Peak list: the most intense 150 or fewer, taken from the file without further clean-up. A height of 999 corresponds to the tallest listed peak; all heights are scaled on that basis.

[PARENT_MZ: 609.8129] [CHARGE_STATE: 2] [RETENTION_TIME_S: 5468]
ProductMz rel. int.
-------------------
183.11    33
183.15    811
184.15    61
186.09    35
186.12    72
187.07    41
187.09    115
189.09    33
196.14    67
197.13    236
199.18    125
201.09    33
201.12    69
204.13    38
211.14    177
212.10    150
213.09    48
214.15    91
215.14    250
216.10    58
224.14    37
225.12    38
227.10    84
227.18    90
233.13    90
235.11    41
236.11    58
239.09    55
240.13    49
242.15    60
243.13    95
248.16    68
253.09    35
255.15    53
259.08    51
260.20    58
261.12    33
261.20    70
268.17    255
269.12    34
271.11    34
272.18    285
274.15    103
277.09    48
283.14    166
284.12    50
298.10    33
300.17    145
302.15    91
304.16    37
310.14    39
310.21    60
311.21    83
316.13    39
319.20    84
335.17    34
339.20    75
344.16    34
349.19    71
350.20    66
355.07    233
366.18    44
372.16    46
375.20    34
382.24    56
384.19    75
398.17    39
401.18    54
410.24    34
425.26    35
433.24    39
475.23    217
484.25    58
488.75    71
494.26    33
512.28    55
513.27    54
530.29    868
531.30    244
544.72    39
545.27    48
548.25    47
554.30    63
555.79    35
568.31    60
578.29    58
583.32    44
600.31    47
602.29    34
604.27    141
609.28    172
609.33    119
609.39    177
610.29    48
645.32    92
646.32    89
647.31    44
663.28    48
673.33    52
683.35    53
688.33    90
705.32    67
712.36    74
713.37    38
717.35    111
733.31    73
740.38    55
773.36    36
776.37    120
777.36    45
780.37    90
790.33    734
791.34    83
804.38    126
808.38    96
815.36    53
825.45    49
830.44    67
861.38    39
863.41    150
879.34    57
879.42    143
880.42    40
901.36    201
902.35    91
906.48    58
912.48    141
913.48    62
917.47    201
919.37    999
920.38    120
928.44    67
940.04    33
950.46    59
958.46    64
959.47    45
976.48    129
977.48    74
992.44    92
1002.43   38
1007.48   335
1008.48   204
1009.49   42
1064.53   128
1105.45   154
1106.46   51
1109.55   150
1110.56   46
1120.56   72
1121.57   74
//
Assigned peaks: 204.13 (y2 +GK) | 780.37 (y6) | 879.42 (y7 +V) | 976.48 (y8 +P) | 488.75 (y8^2) | 243.13 (b2 +EI) | 186.12 (y2-18) | 958.46 (y8-18) | 225.12 (b2-18) | 568.31 (b5-18) | 215.14 (a2) | 880.42 (y7 iso1) | 959.47 (y8-18 iso1) | 977.48 (y8 iso1)
Peptide: EIPVFYHEGK, 0.85; else other, 0.15
Mods: none
Molecular formula: C58H83N13O16
Theoretical neutral mass: 1217.6081 Da
Precursor mass error: +2.6 ppm
Intensity explained: 8%
Protein: P840 reaction center 17 kDa protein (pscD, Q8KEP5)
Position in protein: 116-125
Species: Chlorobaculum tepidum
Observed mass: 1217.611 Da

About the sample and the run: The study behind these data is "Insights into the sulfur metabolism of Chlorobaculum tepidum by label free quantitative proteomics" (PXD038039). The sample derives from Chlorobaculum tepidum TLS. The sample: material: whole cell lysate; time: 40 hours post incubation. Peptides were generated by digestion with trypsin. Ion dissociation was performed by HCD.